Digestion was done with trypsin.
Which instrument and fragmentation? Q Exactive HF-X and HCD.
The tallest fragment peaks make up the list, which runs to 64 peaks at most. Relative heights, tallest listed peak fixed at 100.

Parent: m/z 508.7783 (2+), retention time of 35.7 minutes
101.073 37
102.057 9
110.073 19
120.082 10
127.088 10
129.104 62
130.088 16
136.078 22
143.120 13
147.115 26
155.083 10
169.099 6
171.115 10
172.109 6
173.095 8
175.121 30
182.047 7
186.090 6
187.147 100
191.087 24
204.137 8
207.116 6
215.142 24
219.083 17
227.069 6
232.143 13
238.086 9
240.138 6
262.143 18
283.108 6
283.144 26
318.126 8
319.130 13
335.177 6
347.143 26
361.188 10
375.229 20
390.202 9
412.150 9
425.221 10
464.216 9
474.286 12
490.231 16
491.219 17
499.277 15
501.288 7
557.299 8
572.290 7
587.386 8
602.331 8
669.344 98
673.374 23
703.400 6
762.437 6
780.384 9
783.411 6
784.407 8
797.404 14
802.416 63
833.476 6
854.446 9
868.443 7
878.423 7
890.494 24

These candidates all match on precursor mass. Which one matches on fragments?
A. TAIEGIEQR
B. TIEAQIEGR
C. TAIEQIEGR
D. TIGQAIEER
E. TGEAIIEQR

It is B, TIEAQIEGR.

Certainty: 99%
Matched peaks: y1 +R at 175.121, y2 +G at 232.143, y3 +E at 361.188, y5 +QI at 602.331, y6 +A at 673.374, y7 +E at 802.416, b2 +TI at 215.142, y7-H2O at 784.407, a2 at 187.147, imm Q at 101.073, imm E at 102.057
Probable second peptide in the scan: M(ox)AQPFSYR/2 at m/z 508.24, with b2 at 219.083, b3 at 347.143, y3 at 425.221, y4 at 572.290, y5 at 669.344, y6 at 797.404, y7 at 868.443